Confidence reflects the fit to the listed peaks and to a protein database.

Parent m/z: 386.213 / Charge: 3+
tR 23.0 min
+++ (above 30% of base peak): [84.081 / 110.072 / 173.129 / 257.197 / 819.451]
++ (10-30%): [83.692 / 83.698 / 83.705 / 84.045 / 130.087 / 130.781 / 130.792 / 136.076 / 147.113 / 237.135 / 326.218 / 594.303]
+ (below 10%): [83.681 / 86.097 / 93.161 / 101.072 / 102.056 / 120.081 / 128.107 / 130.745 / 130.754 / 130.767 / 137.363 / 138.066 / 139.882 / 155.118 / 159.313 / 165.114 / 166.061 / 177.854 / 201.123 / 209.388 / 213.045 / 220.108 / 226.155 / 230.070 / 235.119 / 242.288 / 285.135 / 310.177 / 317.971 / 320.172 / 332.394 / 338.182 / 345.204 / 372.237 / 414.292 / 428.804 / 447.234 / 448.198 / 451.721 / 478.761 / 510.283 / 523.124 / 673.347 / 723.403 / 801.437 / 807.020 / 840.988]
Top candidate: TVHPKFHYK
Match confidence: secure
PTMs: none | Calculated monoisotopic mass: 1155.6189 Da | Share of listed intensity explained: 55% | Bonds covered: 6 of 8 | Protein: WD repeat-containing protein 70 (WDR70, Q9NW82) | Protein's organism: Homo sapiens | Order not shown by the fragments: T1-V2, P4-K5
Peak labels: immonium K-NH3 (84.08), immonium H (110.07), immonium F (120.08), y1-NH3+ (130.09), immonium Y (136.08), y1+ (147.11), a2+ (173.13), b2+ (201.12), int. PK (226.16), int. HP (235.12), int. VH (237.14), int. FH (285.14), y2+ (310.18), b3-H2O+ (320.17), b3+ (338.18), y3+ (447.23), int. FHY (448.20), y7++ (478.76), int. HPKF (510.28), y4+ (594.30), int. PKFHY (673.35), y6+ (819.45)

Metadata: Biological source: Homo sapiens. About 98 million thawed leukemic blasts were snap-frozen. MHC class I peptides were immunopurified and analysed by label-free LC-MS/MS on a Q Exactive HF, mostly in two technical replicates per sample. The peptides were measured without protease digestion. The spectra were recorded on Q Exactive HF.